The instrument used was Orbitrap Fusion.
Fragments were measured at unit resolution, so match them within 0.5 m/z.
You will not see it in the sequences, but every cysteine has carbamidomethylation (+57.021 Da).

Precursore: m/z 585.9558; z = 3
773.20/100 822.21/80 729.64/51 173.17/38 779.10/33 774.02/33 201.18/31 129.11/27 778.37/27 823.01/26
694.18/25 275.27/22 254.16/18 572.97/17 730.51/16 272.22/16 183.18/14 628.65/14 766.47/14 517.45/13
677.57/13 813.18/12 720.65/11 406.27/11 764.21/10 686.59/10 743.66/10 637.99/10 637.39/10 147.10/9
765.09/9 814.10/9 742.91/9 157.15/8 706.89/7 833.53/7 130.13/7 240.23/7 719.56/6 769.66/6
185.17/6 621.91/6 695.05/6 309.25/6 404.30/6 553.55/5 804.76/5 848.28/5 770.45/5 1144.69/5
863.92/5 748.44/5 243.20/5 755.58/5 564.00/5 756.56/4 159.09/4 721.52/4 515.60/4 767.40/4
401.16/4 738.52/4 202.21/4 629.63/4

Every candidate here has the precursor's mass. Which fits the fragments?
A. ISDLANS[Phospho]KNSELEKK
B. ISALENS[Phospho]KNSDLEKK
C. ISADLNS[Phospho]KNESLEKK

B - ISALENS[Phospho]KNSDLEKK. Matched b and y ion counts: 10 for A, 14 for B and 11 for C.

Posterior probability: 0.95
Fragment assignments: 147.10 (y1); 275.27 (y2); 404.30 (y3); 517.45 (y4); 719.56 (y6); 833.53 (y7); 621.91 (y10^2); 686.59 (y11^2); 742.91 (y12^2); 822.21 (y14^2); 201.18 (b2); 272.22 (b3); 129.11 (y1-H2O); 1144.69 (y10-H3PO4); 572.97 (y10-H3PO4^2); 637.39 (y11-H3PO4^2); 694.18 (y12-H3PO4^2); 729.64 (y13-H3PO4^2); 773.20 (y14-H3PO4^2); 813.18 (y14-H2O^2); 183.18 (b2-H2O); 254.16 (b3-H2O); 173.17 (a2); 778.37 (y13^2 or b7-NH3)